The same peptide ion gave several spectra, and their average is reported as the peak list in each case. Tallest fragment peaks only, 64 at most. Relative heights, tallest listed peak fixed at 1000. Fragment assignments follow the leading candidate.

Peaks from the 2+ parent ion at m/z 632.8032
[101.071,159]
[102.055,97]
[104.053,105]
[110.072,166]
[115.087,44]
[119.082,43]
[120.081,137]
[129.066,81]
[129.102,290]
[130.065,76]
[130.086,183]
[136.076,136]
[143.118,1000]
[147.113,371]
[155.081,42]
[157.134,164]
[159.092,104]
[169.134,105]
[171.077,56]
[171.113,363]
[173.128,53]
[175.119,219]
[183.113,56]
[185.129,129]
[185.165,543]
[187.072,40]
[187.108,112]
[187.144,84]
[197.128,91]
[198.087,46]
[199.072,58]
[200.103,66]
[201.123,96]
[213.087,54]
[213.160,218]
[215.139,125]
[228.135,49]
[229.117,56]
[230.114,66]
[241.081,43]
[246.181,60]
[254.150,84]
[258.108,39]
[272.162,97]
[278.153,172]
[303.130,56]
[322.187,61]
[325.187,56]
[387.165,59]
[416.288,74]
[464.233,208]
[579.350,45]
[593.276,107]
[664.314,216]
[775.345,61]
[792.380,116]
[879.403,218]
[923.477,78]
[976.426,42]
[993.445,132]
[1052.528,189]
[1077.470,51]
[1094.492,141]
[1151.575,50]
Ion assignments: 147.113: y1, 278.153: y2, 464.233: y3, 593.276: y4, 664.314: y5, 879.403: y7, 993.445: y8, 1094.492: y9, 171.113: b2, 272.162: b3, 129.102: y1-H2O, 130.086: y1-NH3, 775.345: y6-NH3, 976.426: y8-NH3, 1077.470: y9-NH3, 254.150: b3-H2O, 143.118: a2, 187.144: internal IT-CO, 197.128: internal IT-H2O, 200.103: internal QA, 215.139: internal IT, 303.130: internal TNS, 387.165: internal AEW, 101.071: imm Q, 102.055: imm E, 104.053: imm M, 159.092: imm W
Best match: GITNSQAEWMK (99%)
Modifications: none | Formula: C54H85N15O18S | Theoretical neutral mass: 1263.5918 Da | Bonds covered: 8 of 10

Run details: The sample is from Escherichia coli. Frag. method: HCD.